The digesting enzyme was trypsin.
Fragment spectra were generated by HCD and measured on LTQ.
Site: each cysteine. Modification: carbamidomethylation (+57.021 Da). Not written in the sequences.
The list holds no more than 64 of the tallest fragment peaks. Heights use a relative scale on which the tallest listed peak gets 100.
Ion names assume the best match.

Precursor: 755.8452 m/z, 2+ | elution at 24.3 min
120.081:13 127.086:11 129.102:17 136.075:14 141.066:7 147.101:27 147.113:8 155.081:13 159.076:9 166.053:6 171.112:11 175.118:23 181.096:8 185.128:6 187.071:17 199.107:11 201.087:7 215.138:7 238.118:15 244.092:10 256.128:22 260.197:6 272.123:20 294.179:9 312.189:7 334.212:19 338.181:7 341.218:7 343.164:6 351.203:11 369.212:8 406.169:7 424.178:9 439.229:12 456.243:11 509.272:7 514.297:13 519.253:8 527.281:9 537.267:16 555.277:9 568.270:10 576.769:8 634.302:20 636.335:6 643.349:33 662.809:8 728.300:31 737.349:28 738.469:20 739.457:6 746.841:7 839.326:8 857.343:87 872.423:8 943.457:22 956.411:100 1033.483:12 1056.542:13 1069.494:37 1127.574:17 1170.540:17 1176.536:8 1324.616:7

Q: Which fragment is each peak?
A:
127.086: int(GP-CO)
136.075: imm Y
155.081: int(GP)
159.076: a2+
171.112: int(PT-CO)
175.118: y1+
181.096: int(PT-H2O)
187.071: b2+
199.107: int(PT)
215.138: int(TL)
238.118: int(GPT-H2O)
244.092: b3+
256.128: int(GPT)
294.179: int(PTL-H2O)
312.189: int(PTL)
338.181: y2+
369.212: int(GPTL)
424.178: b5-H2O+
439.229: y3+
527.281: a6+
537.267: b6-H2O+
555.277: b6+
568.270: y4+
576.769: y9-H2O++
634.302: y10++
636.335: b7-H2O+
662.809: y11++
728.300: y5+
746.841: prec-H2O++
839.326: y6-H2O+
857.343: y6+
956.411: y7+
1069.494: y8+
1170.540: y9+
1324.616: y11+

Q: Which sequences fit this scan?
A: GEGPTLVECETYR
Match confidence: high, 99%
Alternatives: -

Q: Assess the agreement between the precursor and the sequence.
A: Error -0.7 ppm vs. calculated m/z 755.8458.

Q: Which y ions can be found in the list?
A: y1, y2, y3, y4, y5, y6, y7, y8, y9, y10 and y11.

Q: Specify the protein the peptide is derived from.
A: Pyruvate dehydrogenase E1 component subunit alpha-3, chloroplastic (PDH-E1 ALPHA, O24457), residues 309 to 321; it is shared, with other genes numbering 2.